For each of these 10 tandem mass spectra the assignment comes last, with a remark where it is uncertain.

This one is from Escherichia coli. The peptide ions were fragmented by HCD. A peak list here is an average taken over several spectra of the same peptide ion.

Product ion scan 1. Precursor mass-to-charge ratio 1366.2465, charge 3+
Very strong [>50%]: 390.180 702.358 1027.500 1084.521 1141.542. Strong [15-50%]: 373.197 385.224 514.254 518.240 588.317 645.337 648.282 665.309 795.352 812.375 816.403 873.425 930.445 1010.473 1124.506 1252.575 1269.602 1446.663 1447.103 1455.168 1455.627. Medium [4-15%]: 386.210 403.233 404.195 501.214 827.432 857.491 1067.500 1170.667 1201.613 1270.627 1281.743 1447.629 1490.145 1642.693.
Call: FQQFFGDDSPFC(+57.02)QEGSPFQSSPFC(+57.02)QGGPGGNGGGQQQK
Reliability: probable, 90%
Theoretical neutral mass: 4095.7177 Da | Explained intensity: 59% | Backbone bonds with an ion: 12 of 37
Fragment assignments: 1027.50 = y11, 1141.54 = y13, 702.36 = y7, 1084.52 = y12, 873.43 = y9, 588.32 = y5, 645.34 = y6, 816.40 = y8, 1010.47 = y11-NH3, 1252.58 = y14-NH3, 1455.63 = y28-H2O(2+), 930.45 = y10, 514.25 = y11(2+), 1269.60 = y14, 385.22 = y3-H2O, 403.23 = y3, 386.21 = y3-NH3, 404.20 = b3, 1067.50 = y12-NH3

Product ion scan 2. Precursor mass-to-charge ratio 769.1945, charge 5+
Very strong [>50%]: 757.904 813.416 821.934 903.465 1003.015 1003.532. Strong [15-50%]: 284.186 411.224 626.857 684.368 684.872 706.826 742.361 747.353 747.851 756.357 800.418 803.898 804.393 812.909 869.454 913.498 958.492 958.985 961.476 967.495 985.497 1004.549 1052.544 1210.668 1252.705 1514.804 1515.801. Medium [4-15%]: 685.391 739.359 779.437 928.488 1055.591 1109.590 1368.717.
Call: FTN(+0.98)TSGFANKTQDVLLVAQYQFDFGLRPSIAYTK
Reliability: possible, 45%
Not ruled out: FTNTSGFAN(+0.98)KTQDVLLVAQYQFDFGLRPSIAYTK (possible, 40%)
The doubt is over which residue is modified.
Species: Escherichia coli
Fragment assignments for the first candidate: 903.47 = y15(2+), 1003.53 = y17(2+)+i, 821.93 = y14(2+), 757.90 = y13(2+), 1003.02 = y17(2+), 967.50 = y16(2+), 958.99 = y16-NH3(2+), 626.86 = y11(2+), 804.39 = b15-H2O(2+), 747.85 = b14-H2O(2+), 1052.54 = y18(2+), 1252.71 = y11, 684.87 = y12(2+)+i, 684.37 = y12(2+), 411.22 = y3, 1515.80 = y13+i, 1514.80 = y13, 958.49 = y16-H2O(2+), 779.44 = y7

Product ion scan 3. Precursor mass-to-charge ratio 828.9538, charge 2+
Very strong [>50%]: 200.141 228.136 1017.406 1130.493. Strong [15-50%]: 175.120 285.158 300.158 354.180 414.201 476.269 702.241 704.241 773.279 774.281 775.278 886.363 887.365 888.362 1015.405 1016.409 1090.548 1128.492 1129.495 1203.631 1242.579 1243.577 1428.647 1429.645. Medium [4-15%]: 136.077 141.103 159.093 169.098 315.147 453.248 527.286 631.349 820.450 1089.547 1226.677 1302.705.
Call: GAWVAVVNRVEGMLR
Reliability: probable, 90%
Theoretical neutral mass: 1655.8930 Da | Explained intensity: 13% | Backbone bonds with an ion: 4 of 14 | Species: Escherichia coli
Fragment assignments: 414.20 = b4, 175.12 = y1, 476.27 = y4, 159.09 = immonium W, 315.15 = b3, 1226.68 = y11-NH3, 820.45 = precursor-NH3(2+)

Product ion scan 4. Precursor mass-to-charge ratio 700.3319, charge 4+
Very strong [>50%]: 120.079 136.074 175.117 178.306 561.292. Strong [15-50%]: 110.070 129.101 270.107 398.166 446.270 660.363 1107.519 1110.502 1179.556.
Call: FDGFVHSIGFAPGDQLDGDYVN(+0.98)AVTR
Reliability: possible, 60%
Fragment assignments: 561.29 = y5, 120.08 = immonium F, 136.07 = immonium Y, 175.12 = y1, 446.27 = y4, 270.11 = int PGD, 660.36 = y6, 110.07 = immonium H, 398.17 = int PGDQ, 1107.52 = b10, 1110.50 = y10

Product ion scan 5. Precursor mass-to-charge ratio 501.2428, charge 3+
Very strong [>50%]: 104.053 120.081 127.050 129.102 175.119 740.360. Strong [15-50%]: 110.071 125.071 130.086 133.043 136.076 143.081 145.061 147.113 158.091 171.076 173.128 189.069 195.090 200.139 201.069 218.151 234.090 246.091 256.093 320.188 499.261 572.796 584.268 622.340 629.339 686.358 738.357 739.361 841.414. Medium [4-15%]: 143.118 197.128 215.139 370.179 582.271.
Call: GDMVGHTGVMEAAVK
Reliability: possible, 60%
Fragment assignments: 104.05 = immonium M, 129.10 = y1-H2O, 110.07 = immonium H, 147.11 = y1, 130.09 = y1-NH3, 584.27 = b12-H2O(2+), 145.06 = a2

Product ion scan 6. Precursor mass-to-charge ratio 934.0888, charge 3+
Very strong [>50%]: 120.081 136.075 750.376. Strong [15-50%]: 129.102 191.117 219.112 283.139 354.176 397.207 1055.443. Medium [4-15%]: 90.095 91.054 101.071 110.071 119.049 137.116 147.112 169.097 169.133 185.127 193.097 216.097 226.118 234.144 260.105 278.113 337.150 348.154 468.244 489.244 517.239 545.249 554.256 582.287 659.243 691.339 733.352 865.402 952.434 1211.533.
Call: FAENKTSQNSVYGYGVCSDPANAYSK
Reliability: confident, 99%
Theoretical neutral mass: 2799.2446 Da | Explained intensity: 84% | Backbone bonds with an ion: 14 of 25 | Species: Escherichia coli
Fragment assignments: 136.08 = immonium Y, 750.38 = y7, 120.08 = immonium F, 129.10 = y1-H2O, 191.12 = a2, 1055.44 = y10, 219.11 = b2, 354.18 = int PANA, 283.14 = int PAN, 397.21 = y3, 234.14 = y2, 468.24 = y4, 1211.53 = y12, 582.29 = y5, 278.11 = int GYG, 952.43 = y9, 545.25 = b10-H2O(2+), 147.11 = y1, 169.10 = int PA, 517.24 = int PANAY, 554.26 = b10(2+), 691.34 = b6, 733.35 = y7-NH3, 865.40 = y8, 348.15 = b3, 216.10 = int SQ, 101.07 = immonium Q, 260.11 = int GVC

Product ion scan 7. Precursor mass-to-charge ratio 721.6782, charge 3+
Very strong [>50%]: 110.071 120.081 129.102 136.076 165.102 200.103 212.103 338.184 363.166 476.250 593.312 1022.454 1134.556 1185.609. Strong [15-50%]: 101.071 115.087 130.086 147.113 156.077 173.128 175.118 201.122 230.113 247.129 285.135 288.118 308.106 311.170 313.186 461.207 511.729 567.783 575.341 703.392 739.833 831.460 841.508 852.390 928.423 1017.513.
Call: GATVADYNDAPADAQQSEVLK
Reliability: probable, 90%
Theoretical neutral mass: 2162.0128 Da | Explained intensity: 34% | Backbone bonds with an ion: 7 of 20 | Species: Escherichia coli
Fragment assignments: 136.08 = immonium Y, 1185.61 = y11, 593.31 = y11(2+), 212.10 = b3-H2O, 129.10 = y1-H2O, 147.11 = y1, 230.11 = b3, 1017.51 = y9, 831.46 = y7, 311.17 = b4-H2O, 575.34 = y5, 101.07 = a2, 130.09 = y1-NH3, 703.39 = y6

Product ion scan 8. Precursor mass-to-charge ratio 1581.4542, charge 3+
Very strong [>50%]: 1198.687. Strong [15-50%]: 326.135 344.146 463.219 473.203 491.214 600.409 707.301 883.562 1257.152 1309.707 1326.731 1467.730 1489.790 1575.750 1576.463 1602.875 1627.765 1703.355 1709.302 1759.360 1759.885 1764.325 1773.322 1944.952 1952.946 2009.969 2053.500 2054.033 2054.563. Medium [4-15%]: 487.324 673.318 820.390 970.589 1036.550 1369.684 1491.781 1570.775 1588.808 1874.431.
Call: EVDFFSIGTNDLTQYTLAVDRGNDMISHLYQPMSPSVLNLIK
Reliability: probable, 90%
Theoretical neutral mass: 4741.3408 Da | Explained intensity: 63% | Backbone bonds with an ion: 13 of 41 | Species: Escherichia coli
Fragment assignments: 1198.69 = y11, 1489.79 = y13, 883.56 = y8, 2054.03 = y18-NH3, 1952.95 = y35(2+), 344.15 = b3, 1944.95 = b17, 1309.71 = y12-NH3, 326.14 = b3-H2O, 1602.88 = y14, 491.21 = b4, 1575.75 = precursor-NH3(3+), 707.30 = b6-H2O, 1257.15 = y22(2+), 1326.73 = y12, 473.20 = b4-H2O, 463.22 = a4, 1764.33 = b31-NH3(2+), 600.41 = y5, 970.59 = y9, 487.32 = y4, 1570.78 = b28(2+), 820.39 = b7-H2O

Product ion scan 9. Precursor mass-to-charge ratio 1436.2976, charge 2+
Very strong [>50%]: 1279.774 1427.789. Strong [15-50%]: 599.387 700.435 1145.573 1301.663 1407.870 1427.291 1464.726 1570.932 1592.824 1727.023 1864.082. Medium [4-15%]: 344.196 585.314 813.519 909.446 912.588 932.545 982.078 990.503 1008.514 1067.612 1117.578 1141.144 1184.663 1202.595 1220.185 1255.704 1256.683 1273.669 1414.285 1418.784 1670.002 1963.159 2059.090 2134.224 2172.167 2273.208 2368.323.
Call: FTIAASFGNVHGVYKPGNVVLTPTILR
Reliability: confident, 99%
Theoretical neutral mass: 2870.5807 Da | Explained intensity: 96% | Backbone bonds with an ion: 16 of 26 | Species: Escherichia coli
Fragment assignments: 1279.77 = y12, 1427.79 = precursor-NH3(2+), 1727.02 = y16, 1864.08 = y17, 1592.82 = b15, 1570.93 = y14, 599.39 = y5, 1301.66 = b13, 1145.57 = b11, 1407.87 = y13, 1427.29 = precursor-H2O(2+), 700.44 = y6, 1464.73 = b14, 1202.60 = b12, 1008.51 = b10, 813.52 = y7, 1184.66 = y22(2+), 932.55 = y17(2+), 912.59 = y8, 1067.61 = y20(2+), 1670.00 = y15, 1255.70 = y24(2+), 1220.19 = y23(2+), 1141.14 = y21(2+), 2134.22 = y20, 2273.21 = b22, 1273.67 = a13, 1117.58 = a11, 1963.16 = y18, 2172.17 = b21, 990.50 = b10-H2O, 909.45 = b9, 2059.09 = b20, 344.20 = b3-H2O, 982.08 = y18(2+), 2368.32 = y22

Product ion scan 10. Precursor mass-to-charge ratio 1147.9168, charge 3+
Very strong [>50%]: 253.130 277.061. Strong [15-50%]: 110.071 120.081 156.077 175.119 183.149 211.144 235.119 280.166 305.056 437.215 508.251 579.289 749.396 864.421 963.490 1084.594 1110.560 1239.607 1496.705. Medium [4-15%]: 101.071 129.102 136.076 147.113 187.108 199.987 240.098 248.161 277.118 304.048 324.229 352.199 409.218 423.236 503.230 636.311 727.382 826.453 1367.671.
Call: GEIHAAGLDVFEQEPLSVDSPLLSMANVVAVPH
Reliability: probable, 90%
Theoretical neutral mass: 3440.7286 Da | Explained intensity: 72% | Backbone bonds with an ion: 15 of 32 | Species: Escherichia coli
Fragment assignments: 253.13 = y2, 156.08 = y1, 183.15 = int PL-CO, 963.49 = b10, 864.42 = b9, 235.12 = y2-H2O, 120.08 = immonium F, 211.14 = int PL, 110.07 = immonium H, 508.25 = b5, 579.29 = b6, 1496.71 = b14, 437.22 = b4, 1110.56 = b11, 1239.61 = b12, 749.40 = b8, 636.31 = b7, 1367.67 = b13, 277.12 = int FE, 101.07 = immonium Q, 409.22 = a4, 352.20 = y3, 324.23 = int PLL, 423.24 = y4, 187.11 = int SV